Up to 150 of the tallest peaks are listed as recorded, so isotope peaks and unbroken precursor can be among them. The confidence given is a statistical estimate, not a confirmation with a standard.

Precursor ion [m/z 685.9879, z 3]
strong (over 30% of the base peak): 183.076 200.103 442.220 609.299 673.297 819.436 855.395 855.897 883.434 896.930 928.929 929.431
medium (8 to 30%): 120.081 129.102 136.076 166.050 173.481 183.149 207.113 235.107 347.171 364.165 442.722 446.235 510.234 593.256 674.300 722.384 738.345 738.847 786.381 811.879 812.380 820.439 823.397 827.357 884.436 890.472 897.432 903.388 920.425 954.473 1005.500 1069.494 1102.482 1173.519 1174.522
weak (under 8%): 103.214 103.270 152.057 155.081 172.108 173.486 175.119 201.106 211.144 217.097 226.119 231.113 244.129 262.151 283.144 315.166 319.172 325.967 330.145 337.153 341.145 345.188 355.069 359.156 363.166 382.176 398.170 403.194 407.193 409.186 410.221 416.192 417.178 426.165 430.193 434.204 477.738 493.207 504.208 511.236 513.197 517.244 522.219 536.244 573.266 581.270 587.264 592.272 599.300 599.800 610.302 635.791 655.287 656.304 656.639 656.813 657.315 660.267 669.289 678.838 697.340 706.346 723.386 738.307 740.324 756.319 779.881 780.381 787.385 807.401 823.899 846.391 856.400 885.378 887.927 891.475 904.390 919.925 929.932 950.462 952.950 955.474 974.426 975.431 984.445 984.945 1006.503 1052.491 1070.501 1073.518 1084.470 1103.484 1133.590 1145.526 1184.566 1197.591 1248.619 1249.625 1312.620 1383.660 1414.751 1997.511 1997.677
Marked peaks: 120.081 [immonium F], 136.076 [immonium Y], 172.108 [a2], 175.119 [y1], 183.076 [b2-NH3], 183.149 [internal PI-CO], 200.103 [b2], 201.106 [b2 13C], 207.113 [internal FS-CO], 211.144 [internal PI], 217.097 [internal FS-H2O], 235.107 [internal FS], 244.129 [internal DK], 262.151 [y2], 315.166 [internal KDA], 319.172 [a3], 330.145 [b3-NH3], 337.153 [y5(2+)], 345.188 [y3-CH4SO], 347.171 [b3], 359.156 [internal DKD], 363.166 [internal QFS], 364.165 [internal FSF-H2O], 382.176 [internal FSF], 398.170 [internal SFY], 407.193 [internal YDK], 409.186 [y3], 410.221 [y7-CH4SO(2+)], 416.192 [b4-H2O], 417.178 [b4-NH3], 426.165 [internal FYD], 430.193 [internal DKDA], 434.204 [b4], 442.220 [y7(2+)], 442.722 [y7(2+) 13C], 446.235 [y4-CH4SO], 477.738 [y8(2+)], 493.207 [y4-NH3], 510.234 [y4], 511.236 [y4 13C], 513.197 [internal SFYD], 522.219 [internal YDKD], 581.270 [b5], 587.264 [b10(2+)], 599.300 [y10(2+)], 599.800 [y10(2+) 13C], 609.299 [y5-CH4SO], 610.302 [y5-CH4SO 13C], 635.791 [b11(2+)], 655.287 [y5-H2O], 656.813 [y11(2+)], 657.315 [y11(2+) 13C], 673.297 [y5], 674.300 [y5 13C], 706.346 [y12-CH4SO(2+)], 722.384 [y6-CH4SO], 723.386 [y6-CH4SO 13C], 738.345 [y12(2+)], 738.847 [y12(2+) 13C], 779.881 [y13-CH4SO(2+)], 780.381 [y13-CH4SO(2+) 13C], 786.381 [y6], 787.385 [y6 13C], 811.879 [y13(2+)], 812.380 [y13(2+) 13C], 819.436 [y7-CH4SO], 820.439 [y7-CH4SO 13C], 823.397 [y14-CH4SO(2+)], 823.899 [y14-CH4SO(2+) 13C], 846.391 [y14-H2O(2+)], 855.395 [y14(2+)], 855.897 [y14(2+) 13C], 856.400 [y14(2+) 13C2], 883.434 [y7], 884.436 [y7 13C], 890.472 [y8-CH4SO], 891.475 [y8-CH4SO 13C], 896.930 [y15-CH4SO(2+)], 897.432 [y15-CH4SO(2+) 13C], 919.925 [y15-H2O(2+)], 920.425 [y15-H2O(2+) 13C], 928.929 [y15(2+)], 929.431 [y15(2+) 13C], 929.932 [y15(2+) 13C2], 954.473 [y8], 955.474 [y8 13C], 984.445 [y16-NH3(2+)], 984.945 [y16-NH3(2+) 13C], 1005.500 [y9-CH4SO], 1006.503 [y9-CH4SO 13C], 1069.494 [y9], 1070.501 [y9 13C], 1084.470 [b9-H2O], 1102.482 [b9], 1103.484 [b9 13C], 1133.590 [y10-CH4SO], 1145.526 [a10], 1173.519 [b10], 1174.522 [b10 13C], 1197.591 [y10], 1248.619 [y11-CH4SO], 1249.625 [y11-CH4SO 13C], 1312.620 [y11], 1383.660 [b12]
Putative IDs:
  AQFSFYDKDAPIYTM(ox)SR (99%)
Mods: oxidation on M15
Formula: C93H134N22O29S
Calculated monoisotopic mass: 2054.9408 Da
Mass error: +0.5 ppm
Share of listed intensity explained: 86%
Cleavages seen: 15 of 16
Source protein: Glucose-1-phosphate adenylyltransferase (STA6, Q9LLL6)
Location: 364-380
Neutral mass: 2054.942 Da

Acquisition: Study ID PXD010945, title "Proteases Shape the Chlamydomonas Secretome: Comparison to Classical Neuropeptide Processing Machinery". Sample organism: Chlamydomonas reinhardtii. Experimental condition: material: soluble secretome of mating gametes; extract: SDS-PAGE gel slice, tryptic digest. The protease used was trypsin. Mass spectrometer: Orbitrap Fusion. Fragmentation method: HCD.